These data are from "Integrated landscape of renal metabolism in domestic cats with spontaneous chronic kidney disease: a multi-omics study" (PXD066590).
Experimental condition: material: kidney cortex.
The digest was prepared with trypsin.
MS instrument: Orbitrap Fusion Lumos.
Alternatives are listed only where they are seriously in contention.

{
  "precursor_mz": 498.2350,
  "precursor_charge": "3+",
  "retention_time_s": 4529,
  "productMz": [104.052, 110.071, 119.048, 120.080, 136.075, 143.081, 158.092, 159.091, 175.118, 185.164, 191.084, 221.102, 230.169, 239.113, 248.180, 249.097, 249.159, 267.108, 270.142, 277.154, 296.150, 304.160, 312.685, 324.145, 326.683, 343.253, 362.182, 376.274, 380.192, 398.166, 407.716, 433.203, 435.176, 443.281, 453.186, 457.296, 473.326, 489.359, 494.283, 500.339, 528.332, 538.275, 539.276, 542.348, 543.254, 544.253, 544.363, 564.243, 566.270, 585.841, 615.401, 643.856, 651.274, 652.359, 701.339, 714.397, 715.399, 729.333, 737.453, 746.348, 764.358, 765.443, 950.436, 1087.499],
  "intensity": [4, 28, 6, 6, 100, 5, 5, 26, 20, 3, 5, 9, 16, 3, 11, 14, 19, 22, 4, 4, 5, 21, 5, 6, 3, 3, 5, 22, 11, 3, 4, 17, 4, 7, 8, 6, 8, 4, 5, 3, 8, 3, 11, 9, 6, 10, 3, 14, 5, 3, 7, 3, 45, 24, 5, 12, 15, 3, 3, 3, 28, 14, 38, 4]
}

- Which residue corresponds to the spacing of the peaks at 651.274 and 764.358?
  For a gap of 113.084, the match is leucine or isoleucine (L/I), with residue mass 113.084.

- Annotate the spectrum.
  104.052 [Imm-M] | 110.071 [Imm-H] | 136.075 [Imm-Y] | 158.092 [y1-NH3] | 159.091 [Imm-W] | 175.118 [y1] | 239.113 [EH-CO internal] | 249.097 [EH-H2O internal] | 249.159 [a2] | 267.108 [EH internal] | 277.154 [b2] | 296.150 [HW-CO internal] | 304.160 [y2] | 324.145 [HW internal] | 362.182 [LEH-H2O internal] | 380.192 [LEH internal] | 433.203 [y3] | 435.176 [EHW-H2O internal] | 453.186 [EHW internal] | 543.254 [b4] | 544.253 [y8++] | 564.243 [y4] | 566.270 [LEHW internal] | 651.274 [y5] | 701.339 [a5] | 729.333 [b5] | 746.348 [y6-H2O] | 764.358 [y6] | 950.436 [y7] | 1087.499 [y8]

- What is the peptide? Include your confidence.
  YLEHWLSMEER
Certainty: 0.99

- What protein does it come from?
  phosphoenolpyruvate carboxykinase (GTP) (PCK2, A0ABI7ZXR9), residues 511 to 521.

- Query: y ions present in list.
  y1, y2, y3, y4, y5, y6, y7 and y8.

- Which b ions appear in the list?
  b2, b4 and b5.

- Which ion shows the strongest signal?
  m/z 136.075 is labelled Imm-Y, which refers to the immonium ion of tyrosine.